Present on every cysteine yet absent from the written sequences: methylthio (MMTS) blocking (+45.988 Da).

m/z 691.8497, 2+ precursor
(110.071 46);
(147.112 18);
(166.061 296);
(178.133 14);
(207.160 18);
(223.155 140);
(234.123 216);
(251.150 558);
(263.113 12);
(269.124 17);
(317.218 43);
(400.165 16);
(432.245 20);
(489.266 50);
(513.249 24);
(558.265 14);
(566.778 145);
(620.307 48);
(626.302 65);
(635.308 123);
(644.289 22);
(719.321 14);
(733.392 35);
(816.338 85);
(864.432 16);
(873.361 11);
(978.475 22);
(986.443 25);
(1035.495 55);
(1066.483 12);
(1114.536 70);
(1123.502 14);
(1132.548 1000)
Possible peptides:
- IHPGNMLMGN(+0.98)GLK	99%
Modified residues: deamidation on N10; Calculated mass: 1381.6846 Da; Error: +0.2 ppm; Explained intensity: 75%; Backbone bonds with an ion: 12 of 12; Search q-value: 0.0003; Precursor neutral mass: 1381.685 Da; Residues whose order the peaks leave open: none
Labelled peaks:
m/z 110.071: immonium H
m/z 147.112: y1
m/z 223.155: a2
m/z 251.150: b2
m/z 269.124: internal PGN
m/z 317.218: y3
m/z 400.165: internal PGNM
m/z 432.245: y4
m/z 489.266: y5
m/z 513.249: internal PGNML
m/z 558.265: y11-NH3++
m/z 566.778: y11++
m/z 620.307: y6
m/z 635.308: y12++
m/z 644.289: internal PGNMLM
m/z 733.392: y7
m/z 864.432: y8
m/z 978.475: y9
m/z 1035.495: y10
m/z 1066.483: b10
m/z 1123.502: b11
m/z 1132.548: y11

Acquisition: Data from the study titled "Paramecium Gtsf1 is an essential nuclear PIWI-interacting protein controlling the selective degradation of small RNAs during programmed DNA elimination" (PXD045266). Organism: Paramecium triaurelia. Recorded for this sample: strain: 51; material: whole cells; time: about 1.5 h before onset of autogamy; extract: anti-FLAG immunoprecipitation. The proteins were cleaved with trypsin. Instrument for these spectra: LTQ Orbitrap Elite.